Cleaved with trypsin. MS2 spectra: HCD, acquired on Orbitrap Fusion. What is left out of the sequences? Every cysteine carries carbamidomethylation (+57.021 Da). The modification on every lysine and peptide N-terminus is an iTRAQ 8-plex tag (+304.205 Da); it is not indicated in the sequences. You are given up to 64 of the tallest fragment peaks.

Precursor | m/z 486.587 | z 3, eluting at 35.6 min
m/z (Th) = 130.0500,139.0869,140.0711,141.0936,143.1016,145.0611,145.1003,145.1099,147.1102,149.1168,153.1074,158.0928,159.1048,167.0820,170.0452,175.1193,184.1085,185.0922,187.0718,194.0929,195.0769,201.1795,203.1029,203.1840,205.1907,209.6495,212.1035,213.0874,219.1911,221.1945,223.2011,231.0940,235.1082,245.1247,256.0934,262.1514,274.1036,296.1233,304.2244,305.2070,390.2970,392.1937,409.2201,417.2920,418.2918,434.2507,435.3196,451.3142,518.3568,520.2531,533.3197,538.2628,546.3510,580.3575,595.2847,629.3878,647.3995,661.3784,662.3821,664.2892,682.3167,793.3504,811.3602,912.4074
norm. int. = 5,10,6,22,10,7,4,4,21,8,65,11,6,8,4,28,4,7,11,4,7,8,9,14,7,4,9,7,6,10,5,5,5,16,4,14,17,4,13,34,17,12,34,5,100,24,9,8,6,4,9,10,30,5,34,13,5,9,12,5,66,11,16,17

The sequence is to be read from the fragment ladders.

Charge 3+ and m/z 486.587 put the neutral mass of the precursor at 1456.739 Da.

Series: y; read from: C-terminus; start: water plus a proton (19.018):
y1 175.1193: +156.1015 = R
y2 262.1514: +87.0321 = S
y3 409.2201: +147.0687 = F
y4 538.2628: +129.0427 = E
y5 595.2847: +57.0219 = G
y6 682.3167: +87.0320 = S
y7 811.3602: +129.0435 = E
y8 912.4074: +101.0472 = T
From the last y ion to the whole peptide (MH+): 545.34 = a gap that fits L/I + Q, after taking off the terminal +304.21 (order open)

Series: b; read from: N-terminus; start: a proton (1.007):
b2 546.3510: +545.3437 = a gap that fits L/I + Q, after taking off the terminal +304.21 (order open)
b3 647.3995: +101.0485 = T

Putting the steps together: <545.3437>TESGEFSR. This is not a full sequence.

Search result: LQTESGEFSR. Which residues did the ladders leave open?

[iTRAQ8plex]-LQ weighs 545.348, for the gap of 545.3437.
The peptide's calculated mass is 1456.746 Da.

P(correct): 99%
Fragment assignments:
| m/z | ion |
|---|---|
| 145.0611 | int SG |
| 158.0928 | y1-NH3 |
| 175.1193 | y1 |
| 187.0718 | int GE |
| 235.1082 | int FS |
| 245.1247 | y2-NH3 |
| 256.0934 | int ESG-H2O |
| 262.1514 | y2 |
| 274.1036 | int ESG |
| 392.1937 | y3-NH3 |
| 409.2201 | y3 |
| 518.3568 | a2 |
| 520.2531 | y4-H2O |
| 538.2628 | y4 |
| 546.3510 | b2 |
| 595.2847 | y5 |
| 629.3878 | b3-H2O |
| 647.3995 | b3 |
| 682.3167 | y6 |
| 793.3504 | y7-H2O |
| 811.3602 | y7 |
| 912.4074 | y8 |